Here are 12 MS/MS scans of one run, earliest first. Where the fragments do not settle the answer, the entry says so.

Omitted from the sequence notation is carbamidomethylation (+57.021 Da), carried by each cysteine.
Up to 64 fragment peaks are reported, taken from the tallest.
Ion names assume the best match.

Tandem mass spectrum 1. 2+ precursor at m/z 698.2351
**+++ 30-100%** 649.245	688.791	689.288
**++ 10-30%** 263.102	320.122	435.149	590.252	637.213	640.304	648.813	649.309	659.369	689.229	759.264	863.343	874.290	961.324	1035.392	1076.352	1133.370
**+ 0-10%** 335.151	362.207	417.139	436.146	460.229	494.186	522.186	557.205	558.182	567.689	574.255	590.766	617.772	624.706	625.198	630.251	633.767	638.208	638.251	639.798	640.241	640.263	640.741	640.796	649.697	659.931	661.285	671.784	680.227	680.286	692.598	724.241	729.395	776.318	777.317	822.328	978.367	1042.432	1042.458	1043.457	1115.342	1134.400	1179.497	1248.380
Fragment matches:
- y4, 557.205
- y6, 759.264
- y7, 874.290
- y8, 961.324
- y9, 1076.352
- y10, 1133.370
- y11++, 624.706
- b2, 263.102
- b3, 320.122
- b4, 435.149
- b5, 522.186
- b6, 637.213
- b7, 724.241
- y5-H3PO4, 574.255
- y6-H3PO4, 661.285
- y7-H3PO4, 776.318
- y8-H3PO4, 863.343
- y9-H3PO4, 978.367
- y10-H3PO4, 1035.392
- y10-H2O++, 558.182
- b4-H2O, 417.139
- a5, 494.186
- precursor-H3PO4++, 649.245
- precursor-H2O++, 689.229
Ranking:
  FDGDSDSDS[Phospho]QSR: 50%
  FDGDSDSDSQS[Phospho]R: 50%
The site of the modification is ambiguous.
Protein: Gastrin/cholecystokinin type B receptor (CCKBR, P32239); Species: Homo sapiens

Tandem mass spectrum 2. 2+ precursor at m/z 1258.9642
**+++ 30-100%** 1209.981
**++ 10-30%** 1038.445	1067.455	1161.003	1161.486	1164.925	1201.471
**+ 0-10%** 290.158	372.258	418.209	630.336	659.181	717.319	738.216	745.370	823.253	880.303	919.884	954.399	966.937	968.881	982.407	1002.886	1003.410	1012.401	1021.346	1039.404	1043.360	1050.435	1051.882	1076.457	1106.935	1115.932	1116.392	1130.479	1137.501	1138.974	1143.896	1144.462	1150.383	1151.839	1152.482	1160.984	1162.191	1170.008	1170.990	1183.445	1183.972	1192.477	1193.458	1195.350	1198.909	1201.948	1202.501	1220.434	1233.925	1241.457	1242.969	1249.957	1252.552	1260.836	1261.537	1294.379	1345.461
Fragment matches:
- y4, 418.209
- y11, 1038.445
- y12, 1137.501
- y20++, 1051.882
- y21++, 1116.392
- y22++, 1164.925
- y20-H3PO4++, 1002.886
- y20-NH3++, 1043.360
- y22-H3PO4++, 1115.932
- b8-H2O, 823.253
- precursor-H3PO4++, 1209.981
- precursor-H2O++, 1249.957
Ranking:
  STPES[Phospho]GDSDKES[Phospho]VGSSSTSNEGGR: 45%
  STPESGDS[Phospho]DKES[Phospho]VGSSSTSNEGGR: 30%
  STPES[Phospho]GDS[Phospho]DKESVGSSSTSNEGGR: 15%
The site of the modification is ambiguous.
Protein: OTU domain-containing protein 7B (OTUD7B, Q6GQQ9); Species: Homo sapiens

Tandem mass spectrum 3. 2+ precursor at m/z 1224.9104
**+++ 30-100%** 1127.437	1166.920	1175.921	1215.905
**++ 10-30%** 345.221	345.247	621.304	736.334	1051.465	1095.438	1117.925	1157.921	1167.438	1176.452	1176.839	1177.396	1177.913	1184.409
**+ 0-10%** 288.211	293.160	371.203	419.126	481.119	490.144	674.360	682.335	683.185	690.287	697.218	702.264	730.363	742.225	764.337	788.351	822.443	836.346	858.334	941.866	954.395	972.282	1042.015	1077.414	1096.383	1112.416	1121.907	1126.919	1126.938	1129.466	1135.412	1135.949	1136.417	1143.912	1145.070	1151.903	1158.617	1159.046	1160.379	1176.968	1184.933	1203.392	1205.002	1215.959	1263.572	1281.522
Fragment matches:
- y3, 345.221
- y5, 621.304
- y6, 736.334
- y9, 1051.465
- y11, 1281.522
- y19++, 1160.379
- precursor-H3PO4++, 1175.921
- precursor-H2O++, 1215.905
Ranking:
  EEGRCS[Phospho]SS[Phospho]DDDTDVDM[Oxidation]EGLR: 35%
  EEGRCSS[Phospho]S[Phospho]DDDTDVDM[Oxidation]EGLR: 30%
  EEGRCS[Phospho]S[Phospho]SDDDTDVDM[Oxidation]EGLR: 25%
The site of the modification is ambiguous.
Protein: Pre-B-cell leukemia transcription factor-interacting protein 1 (PBXIP1, Q96AQ6); Species: Homo sapiens

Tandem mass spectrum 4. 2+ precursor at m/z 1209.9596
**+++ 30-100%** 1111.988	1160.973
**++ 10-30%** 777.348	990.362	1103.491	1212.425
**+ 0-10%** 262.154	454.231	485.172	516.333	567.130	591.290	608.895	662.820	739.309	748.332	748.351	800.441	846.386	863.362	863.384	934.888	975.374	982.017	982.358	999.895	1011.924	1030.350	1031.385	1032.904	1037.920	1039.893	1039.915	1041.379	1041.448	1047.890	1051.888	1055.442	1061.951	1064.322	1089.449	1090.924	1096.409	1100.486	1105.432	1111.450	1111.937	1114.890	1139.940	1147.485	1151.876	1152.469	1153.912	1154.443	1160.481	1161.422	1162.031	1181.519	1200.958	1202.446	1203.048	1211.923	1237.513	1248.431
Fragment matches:
- y2, 262.154
- y6, 748.351
- y7, 863.384
- b4, 454.231
- b5, 591.290
- b7, 777.348
- b8-H3PO4, 846.386
- precursor-H3PO4++, 1160.973
- precursor-H2O++, 1200.958
Ranking:
  LPQDHADS[Phospho]CVVS[Phospho]SDDEELSR: 40%
  LPQDHADS[Phospho]CVVSS[Phospho]DDEELSR: 30%
  LPQDHADSCVVS[Phospho]S[Phospho]DDEELSR: 20%
The site of the modification is ambiguous.
Protein: E3 ubiquitin-protein ligase RNF4 (RNF4, P78317); Species: Homo sapiens

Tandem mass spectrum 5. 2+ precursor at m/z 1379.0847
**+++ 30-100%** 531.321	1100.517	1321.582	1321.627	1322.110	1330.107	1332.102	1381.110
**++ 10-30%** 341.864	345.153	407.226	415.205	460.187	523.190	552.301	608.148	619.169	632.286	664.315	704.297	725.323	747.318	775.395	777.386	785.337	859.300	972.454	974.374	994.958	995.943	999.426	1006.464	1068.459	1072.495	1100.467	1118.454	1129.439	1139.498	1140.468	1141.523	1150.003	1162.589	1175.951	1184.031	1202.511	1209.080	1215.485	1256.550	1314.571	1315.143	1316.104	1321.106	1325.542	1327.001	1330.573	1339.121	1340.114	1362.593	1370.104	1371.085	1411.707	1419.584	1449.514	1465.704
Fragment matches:
- y4, 531.321
- y6, 775.395
- y21++, 1256.550
- b3, 345.153
- b4, 460.187
- b12, 1411.707
- y19-H3PO4++, 1100.517
- b9-H2O, 1006.464
- precursor-H3PO4++, 1330.107
- precursor-H2O++, 1370.104
Ranking:
  NMVDLVNTHHLHSSS[Phospho]DDEDDRLK: 35%
  NMVDLVNTHHLHSS[Phospho]SDDEDDRLK: 35%
  NMVDLVNTHHLHS[Phospho]SSDDEDDRLK: 15%
The site of the modification is ambiguous.
Protein: Serine/threonine-protein phosphatase 6 regulatory subunit 1 (PPP6R1, Q9UPN7); Species: Homo sapiens

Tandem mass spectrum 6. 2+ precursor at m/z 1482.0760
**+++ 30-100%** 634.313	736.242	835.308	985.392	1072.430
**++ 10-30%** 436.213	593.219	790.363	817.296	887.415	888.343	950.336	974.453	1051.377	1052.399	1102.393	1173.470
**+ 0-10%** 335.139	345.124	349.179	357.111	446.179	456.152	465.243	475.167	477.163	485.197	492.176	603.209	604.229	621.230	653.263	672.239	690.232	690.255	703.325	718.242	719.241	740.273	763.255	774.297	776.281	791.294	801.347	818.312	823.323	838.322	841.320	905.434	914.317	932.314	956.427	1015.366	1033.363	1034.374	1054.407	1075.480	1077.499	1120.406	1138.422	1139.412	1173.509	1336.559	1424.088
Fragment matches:
- y3, 349.179
- y4, 436.213
- y6, 634.313
- y8, 888.343
- y9, 985.392
- y10, 1072.430
- y11, 1173.470
- b5, 492.176
- b7, 736.242
- b8, 835.308
- b9, 950.336
- b10, 1051.377
- b11, 1138.422
- y7-H3PO4, 703.325
- y8-H3PO4, 790.363
- y9-H3PO4, 887.415
- y10-H3PO4, 974.453
- y10-H2O, 1054.407
- b4-H2O, 345.124
- b6-H2O, 603.209
- b7-H2O, 718.242
- b8-H2O, 817.296
- b9-H2O, 932.314
- b10-H2O, 1033.363
- b11-H2O, 1120.406
- int(SMEE), 477.163
- b10-H2O 13C, 1034.374
Ranking:
  SGSMEEDVDTSPGGDYYTSPSS[Phospho]PTSSSR: 95%
  SGSMEEDVDTSPGGDYYTSPS[Phospho]SPTSSSR: 5%
The site of the modification is ambiguous.
PTMs: phosphorylation on S22; Protein: Nuclear factor 1 C-type (NFIC, P08651); Species: Homo sapiens

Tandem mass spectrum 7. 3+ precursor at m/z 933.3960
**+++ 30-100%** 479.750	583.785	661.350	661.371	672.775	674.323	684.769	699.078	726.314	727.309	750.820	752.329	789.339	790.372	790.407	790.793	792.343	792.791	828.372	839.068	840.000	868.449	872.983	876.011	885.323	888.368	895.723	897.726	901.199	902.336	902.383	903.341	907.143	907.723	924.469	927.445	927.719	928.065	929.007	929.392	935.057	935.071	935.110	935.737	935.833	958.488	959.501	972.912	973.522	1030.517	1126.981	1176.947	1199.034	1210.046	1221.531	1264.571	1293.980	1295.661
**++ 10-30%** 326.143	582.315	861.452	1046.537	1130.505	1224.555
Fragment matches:
- y7, 661.371
- y8, 790.407
- y9, 861.452
- y10, 958.488
- y10++, 479.750
- b15++, 885.323
- precursor-NH3+++, 927.719
Ranking:
  VIGQDHDFS[Phospho]ESSEEEAPAEASSGALR: 30%
  VIGQDHDFSESS[Phospho]EEEAPAEASSGALR: 15%
  VIGQDHDFSES[Phospho]SEEEAPAEASSGALR: 15%
The site of the modification is ambiguous.

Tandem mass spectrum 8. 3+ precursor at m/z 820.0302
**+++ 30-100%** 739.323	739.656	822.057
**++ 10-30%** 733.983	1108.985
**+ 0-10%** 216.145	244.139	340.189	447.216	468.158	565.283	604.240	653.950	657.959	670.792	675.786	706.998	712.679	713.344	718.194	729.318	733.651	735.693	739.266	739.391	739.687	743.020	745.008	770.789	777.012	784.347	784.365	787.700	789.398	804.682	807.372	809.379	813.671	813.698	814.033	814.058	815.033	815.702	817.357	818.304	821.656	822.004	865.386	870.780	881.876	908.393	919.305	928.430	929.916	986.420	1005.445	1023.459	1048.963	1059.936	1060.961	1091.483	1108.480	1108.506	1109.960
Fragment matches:
- y15++, 807.372
- y18++, 986.420
- y20++, 1108.480
- y20+++, 739.323
- b3, 340.189
- b17-H2O++, 908.393
- precursor-H2O+++, 814.033
- y20+++ 13C, 739.656
Ranking:
  EIPFNEDPNPNTHSSGPST[Phospho]PLK: 20%
  EIPFNEDPNPNTHSSGPS[Phospho]TPLK: 15%
  EIPFNEDPNPNTHSS[Phospho]GPSTPLK: 15%
  EIPFNEDPNPNTHS[Phospho]SGPSTPLK: 10%
The site of the modification is ambiguous.

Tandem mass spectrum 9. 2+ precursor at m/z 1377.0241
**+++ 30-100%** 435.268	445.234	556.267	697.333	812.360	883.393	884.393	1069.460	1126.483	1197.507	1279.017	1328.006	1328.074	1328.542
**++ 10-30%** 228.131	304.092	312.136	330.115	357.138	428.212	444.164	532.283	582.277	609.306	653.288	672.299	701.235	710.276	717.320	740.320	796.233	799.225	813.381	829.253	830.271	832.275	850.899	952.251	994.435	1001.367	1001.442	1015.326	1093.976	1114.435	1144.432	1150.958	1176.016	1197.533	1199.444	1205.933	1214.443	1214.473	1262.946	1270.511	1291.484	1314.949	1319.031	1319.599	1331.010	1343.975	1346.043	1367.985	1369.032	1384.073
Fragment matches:
- y3, 435.268
- y5, 697.333
- y6, 812.360
- y7, 883.393
- y9, 1069.460
- y10, 1126.483
- y11, 1197.533
- b2, 228.131
- b4, 428.212
- b5, 556.267
- y4-H2O, 532.283
- y8-H2O, 994.435
- y22-H3PO4++, 1114.435
- y24-H3PO4++, 1214.473
- b6-H2O, 653.288
- b7-H2O, 740.320
- b11-H3PO4, 1144.432
Ranking:
  VQEAQDSDSDS[Phospho]EGGAAGGEADM[Oxidation]DFLR: 40%
  VQEAQDS[Phospho]DSDSEGGAAGGEADM[Oxidation]DFLR: 25%
  VQEAQDSDS[Phospho]DSEGGAAGGEADM[Oxidation]DFLR: 20%
The site of the modification is ambiguous.
Protein: NAD-dependent protein deacetylase sirtuin-2 (SIRT2, Q8IXJ6); Species: Homo sapiens

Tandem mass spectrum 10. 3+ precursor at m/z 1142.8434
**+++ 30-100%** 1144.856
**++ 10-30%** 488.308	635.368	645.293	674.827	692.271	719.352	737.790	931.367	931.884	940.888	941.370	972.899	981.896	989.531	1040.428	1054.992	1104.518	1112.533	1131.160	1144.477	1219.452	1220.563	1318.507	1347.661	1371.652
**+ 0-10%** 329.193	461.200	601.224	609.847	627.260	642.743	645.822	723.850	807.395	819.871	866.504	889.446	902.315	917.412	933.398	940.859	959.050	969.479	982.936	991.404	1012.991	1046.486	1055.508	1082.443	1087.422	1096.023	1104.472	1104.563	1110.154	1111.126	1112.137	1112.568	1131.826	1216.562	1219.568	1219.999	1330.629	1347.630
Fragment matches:
- y4, 488.308
- y5, 635.368
- y8, 989.531
- y9, 1104.563
- y10, 1219.568
- y11, 1347.630
- y12++, 723.850
- y19++, 1054.992
- y20++, 1104.518
- b7, 902.315
- b10, 1219.452
- b11, 1318.507
- b19++, 1040.428
- b20++, 1104.472
- y11-NH3, 1330.629
- y19-NH3++, 1046.486
- y20-NH3++, 1096.023
- b8-H3PO4, 933.398
- b10-H2O++, 601.224
- b13-H2O++, 737.790
- b17-H2O++, 931.367
- b18-H2O++, 981.896
- precursor-H3PO4+++, 1110.154
Ranking:
  RCS[Phospho]VTSMESTVSSGTQTTVQDDPEQFEVIK: 35%
  RCSVTS[Phospho]MESTVSSGTQTTVQDDPEQFEVIK: 30%
  RCSVT[Phospho]SMESTVSSGTQTTVQDDPEQFEVIK: 20%
The site of the modification is ambiguous.
Protein: Brefeldin A-inhibited guanine nucleotide-exchange protein 2 (ARFGEF2, Q9Y6D5); Species: Homo sapiens

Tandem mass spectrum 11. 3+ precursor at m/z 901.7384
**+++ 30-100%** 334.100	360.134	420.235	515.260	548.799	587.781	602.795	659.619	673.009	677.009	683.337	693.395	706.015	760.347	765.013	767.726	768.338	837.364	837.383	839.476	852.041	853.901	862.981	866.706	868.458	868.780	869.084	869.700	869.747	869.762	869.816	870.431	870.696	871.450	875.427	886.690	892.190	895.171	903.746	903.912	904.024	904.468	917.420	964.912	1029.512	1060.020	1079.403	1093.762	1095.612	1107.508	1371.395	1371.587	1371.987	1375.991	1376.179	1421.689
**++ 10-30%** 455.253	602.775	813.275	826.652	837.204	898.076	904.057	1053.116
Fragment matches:
- y8, 839.476
- y8++, 420.235
- y11++, 587.781
- y17++, 917.420
- y20++, 1107.508
- y14-H3PO4++, 683.337
- precursor-H3PO4+++, 869.084
Ranking:
  STVDSPPWQLESSDPAS[Phospho]PAASQPLR: 60%

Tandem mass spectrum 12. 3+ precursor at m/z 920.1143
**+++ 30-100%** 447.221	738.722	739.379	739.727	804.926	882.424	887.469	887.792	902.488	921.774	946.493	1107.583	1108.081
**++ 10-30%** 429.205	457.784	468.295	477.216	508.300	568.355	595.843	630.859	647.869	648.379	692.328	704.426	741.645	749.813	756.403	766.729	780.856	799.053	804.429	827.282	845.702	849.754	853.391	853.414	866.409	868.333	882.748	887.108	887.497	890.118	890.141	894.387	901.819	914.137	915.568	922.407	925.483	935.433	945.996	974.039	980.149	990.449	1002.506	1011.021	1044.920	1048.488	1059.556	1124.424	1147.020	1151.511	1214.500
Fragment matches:
- y4, 468.295
- y6, 704.426
- y8++, 457.784
- y9++, 508.300
- y12++, 630.859
- y15++, 804.429
- y17++, 902.488
- y18++, 945.996
- y21++, 1107.583
- y23+++, 853.414
- y24+++, 882.424
- b7, 868.333
- b10, 1151.511
- b4-H3PO4, 447.221
- precursor-H3PO4+++, 887.469
- y15++ 13C, 804.926
- y18++ 13C, 946.493
- y21++ 13C, 1108.081
Ranking:
  ISYT[Phospho]PPESPVPSYASSTPLHVPVPR: 60%
  IS[Phospho]YTPPESPVPSYASSTPLHVPVPR: 30%
The site of the modification is ambiguous.
Protein: Transcription factor ETV6 (ETV6, P41212); Species: Homo sapiens

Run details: The sample analysed here came from Homo sapiens. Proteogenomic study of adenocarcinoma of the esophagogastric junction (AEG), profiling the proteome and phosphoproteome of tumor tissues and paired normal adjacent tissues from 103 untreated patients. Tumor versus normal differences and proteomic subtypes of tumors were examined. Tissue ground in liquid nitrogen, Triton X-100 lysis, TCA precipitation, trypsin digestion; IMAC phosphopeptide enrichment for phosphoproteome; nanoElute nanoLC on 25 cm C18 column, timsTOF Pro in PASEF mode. Digestion protease: trypsin.